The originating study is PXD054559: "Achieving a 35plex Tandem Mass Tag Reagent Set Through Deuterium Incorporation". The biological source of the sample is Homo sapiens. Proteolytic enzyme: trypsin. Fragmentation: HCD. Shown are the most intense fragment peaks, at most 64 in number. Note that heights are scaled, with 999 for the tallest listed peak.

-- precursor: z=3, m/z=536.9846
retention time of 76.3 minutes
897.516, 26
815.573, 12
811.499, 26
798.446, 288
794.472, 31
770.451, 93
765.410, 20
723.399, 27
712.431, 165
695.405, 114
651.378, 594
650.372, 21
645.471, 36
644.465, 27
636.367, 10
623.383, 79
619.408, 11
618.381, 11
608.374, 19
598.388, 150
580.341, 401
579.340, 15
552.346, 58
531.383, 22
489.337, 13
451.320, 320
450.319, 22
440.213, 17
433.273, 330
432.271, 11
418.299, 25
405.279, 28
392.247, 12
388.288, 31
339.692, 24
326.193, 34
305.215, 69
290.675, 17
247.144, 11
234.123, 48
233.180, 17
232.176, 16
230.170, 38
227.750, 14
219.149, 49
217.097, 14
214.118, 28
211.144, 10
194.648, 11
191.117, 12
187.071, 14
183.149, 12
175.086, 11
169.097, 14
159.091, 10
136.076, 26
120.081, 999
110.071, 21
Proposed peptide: [TMTpro]-QFAFVNFK[TMTpro]
Certainty: confident
Modified residues: a TMTpro tag on the N-terminus and a TMTpro tag on K8; Formula: C66[13C]14H119N13[15N]4O17; Monoisotopic mass: 1607.9321 Da; Precursor error: -0.1 ppm; Explained intensity: 84%; Cleavages seen: 7 of 7; Organism: Homo sapiens; Precursor neutral mass: 1607.932 Da; Order not fixed by the main ion series: none
Ion assignments: 451.32 = y_1+ | 598.39 = y_2+ | 712.43 = y_3+ | 811.50 = y_4+ | 433.27 = b_1+ | 580.34 = b_2+ | 651.38 = b_3+ | 798.45 = b_4+ | 897.52 = b_5+ | 695.41 = y_3-NH3+ | 794.47 = y_4-NH3+ | 405.28 = a_1+ | 552.35 = a_2+ | 623.38 = a_3+ | 770.45 = a_4+ | 214.12 = int(VN) | 219.15 = int(FV-CO) | 247.14 = int(FV) | 120.08 = imm(F) | 305.22 = intact tag